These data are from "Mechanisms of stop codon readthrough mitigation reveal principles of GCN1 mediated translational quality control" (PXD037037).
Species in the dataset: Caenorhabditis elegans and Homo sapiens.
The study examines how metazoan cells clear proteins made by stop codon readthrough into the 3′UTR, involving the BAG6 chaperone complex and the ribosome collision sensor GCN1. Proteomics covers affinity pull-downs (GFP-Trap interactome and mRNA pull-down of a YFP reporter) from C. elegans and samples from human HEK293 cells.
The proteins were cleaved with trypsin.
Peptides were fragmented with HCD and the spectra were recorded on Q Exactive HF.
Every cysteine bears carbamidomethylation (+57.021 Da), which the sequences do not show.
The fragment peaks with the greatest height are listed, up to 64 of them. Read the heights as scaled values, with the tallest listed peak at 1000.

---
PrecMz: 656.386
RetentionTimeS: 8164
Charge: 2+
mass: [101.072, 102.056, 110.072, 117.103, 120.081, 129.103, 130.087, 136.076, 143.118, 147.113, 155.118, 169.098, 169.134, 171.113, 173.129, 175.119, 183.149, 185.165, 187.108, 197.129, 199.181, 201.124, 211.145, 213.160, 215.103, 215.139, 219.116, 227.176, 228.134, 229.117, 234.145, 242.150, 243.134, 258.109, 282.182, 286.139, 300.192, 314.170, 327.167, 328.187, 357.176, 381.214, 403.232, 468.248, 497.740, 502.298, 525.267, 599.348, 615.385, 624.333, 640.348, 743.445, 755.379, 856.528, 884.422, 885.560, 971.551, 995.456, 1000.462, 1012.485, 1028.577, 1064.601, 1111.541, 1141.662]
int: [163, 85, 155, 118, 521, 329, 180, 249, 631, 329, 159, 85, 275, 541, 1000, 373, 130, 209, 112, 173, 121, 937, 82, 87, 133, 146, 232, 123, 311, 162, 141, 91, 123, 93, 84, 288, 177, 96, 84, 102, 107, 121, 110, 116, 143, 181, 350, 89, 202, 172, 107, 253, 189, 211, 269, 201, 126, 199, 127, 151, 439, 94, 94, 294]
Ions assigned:
- 175.119: y1
- 403.232: y3
- 502.298: y4
- 615.385: y5
- 743.445: y6
- 856.528: y7
- 971.551: y8
- 1028.577: y9
- 1141.662: y10
- 171.113: b2
- 143.118: a2
- 286.139: LGD internal
- 328.187: VVE internal
- 357.176: DLQ internal
- 101.072: imm(Q)
- 102.056: imm(E)
Putative peptide: AVLGDLQIVVER (0.99)
Molecular formula: C58H102N16O18
Measured neutral mass: 1310.757 Da
Residues the ladder does not order: A1-V2, V10-E11